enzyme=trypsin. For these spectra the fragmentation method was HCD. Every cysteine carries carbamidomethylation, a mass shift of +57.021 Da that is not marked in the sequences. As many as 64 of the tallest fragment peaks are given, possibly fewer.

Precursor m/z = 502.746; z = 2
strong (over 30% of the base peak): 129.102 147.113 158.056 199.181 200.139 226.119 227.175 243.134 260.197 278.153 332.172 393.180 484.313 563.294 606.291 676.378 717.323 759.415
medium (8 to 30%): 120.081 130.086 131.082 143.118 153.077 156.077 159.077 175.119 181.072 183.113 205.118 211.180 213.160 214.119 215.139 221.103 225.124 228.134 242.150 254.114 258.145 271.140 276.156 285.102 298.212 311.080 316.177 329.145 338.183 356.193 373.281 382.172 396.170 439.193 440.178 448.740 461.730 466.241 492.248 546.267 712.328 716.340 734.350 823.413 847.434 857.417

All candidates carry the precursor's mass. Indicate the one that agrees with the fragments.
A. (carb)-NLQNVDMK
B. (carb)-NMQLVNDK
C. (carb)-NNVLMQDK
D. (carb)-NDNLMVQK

(A)

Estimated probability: 0.99
Labelled peaks:
278.153  y2
147.113  y1
129.102  y1-H2O
606.291  y5
393.180  y3
158.056  b1
717.323  y6-NH3
271.140  b2
130.086  y1-NH3
734.350  y6
847.434  y7
329.145  internal NVD
492.248  y4
356.193  internal LQN
716.340  y6-H2O
382.172  b3-NH3
254.114  b2-NH3